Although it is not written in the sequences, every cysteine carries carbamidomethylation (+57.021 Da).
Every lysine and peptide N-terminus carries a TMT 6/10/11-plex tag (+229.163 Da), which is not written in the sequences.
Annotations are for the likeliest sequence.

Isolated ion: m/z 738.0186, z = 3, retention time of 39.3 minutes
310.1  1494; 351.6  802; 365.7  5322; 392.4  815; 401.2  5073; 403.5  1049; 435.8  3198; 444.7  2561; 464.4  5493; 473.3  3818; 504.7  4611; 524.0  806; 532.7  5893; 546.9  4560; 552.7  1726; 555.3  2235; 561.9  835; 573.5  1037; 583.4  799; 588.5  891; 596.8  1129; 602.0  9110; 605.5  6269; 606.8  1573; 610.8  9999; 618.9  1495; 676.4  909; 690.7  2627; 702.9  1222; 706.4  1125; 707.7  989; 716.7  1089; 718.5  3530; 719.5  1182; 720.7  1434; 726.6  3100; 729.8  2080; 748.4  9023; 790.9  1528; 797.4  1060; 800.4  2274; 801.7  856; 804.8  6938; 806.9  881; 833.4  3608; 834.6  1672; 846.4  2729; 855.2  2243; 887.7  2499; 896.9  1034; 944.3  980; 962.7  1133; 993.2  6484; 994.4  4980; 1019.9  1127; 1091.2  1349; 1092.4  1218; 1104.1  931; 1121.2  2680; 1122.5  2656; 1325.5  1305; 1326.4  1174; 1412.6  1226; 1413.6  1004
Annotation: 403.5 -> y3+, 605.5 -> y5+, 718.5 -> y6+, 833.4 -> y7+, 1412.6 -> y12+, 464.4 -> b2+, 365.7 -> b4++, 800.4 -> b5+, 401.2 -> b5++, 887.7 -> b6+, 610.8 -> b9++, 690.7 -> b10++, 804.8 -> b12++, 855.2 -> b13++, 962.7 -> b15++, 1019.9 -> b16++, 583.4 -> b3-H2O+, 573.5 -> a3+, 719.5 -> y6+ isotope, 1413.6 -> y12+ isotope
Best match: FSHQASGFQCDLTTNNR
Probability: 0.99
Modified residues: only the fixed ones
Monoisotopic mass: 2211.0330 Da
Error: +0.4 ppm
Bond coverage: 12 of 16
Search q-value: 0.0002
Measured neutral mass: 2211.034 Da

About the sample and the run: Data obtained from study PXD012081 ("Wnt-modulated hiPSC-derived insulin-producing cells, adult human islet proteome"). The sample was prepared from Homo sapiens. Experimental condition: run type: fraction series; material: hiPSC-derived pancreatic endocrine cells and adult pancreatic islets (mixed in TMT pool); extract: basic pH reversed-phase peptide fraction. The sample was digested using trypsin. The peptide ions were fragmented by CID; the mass spectrometer was Orbitrap Fusion. MS2 resolution: low (0.5 m/z tolerance).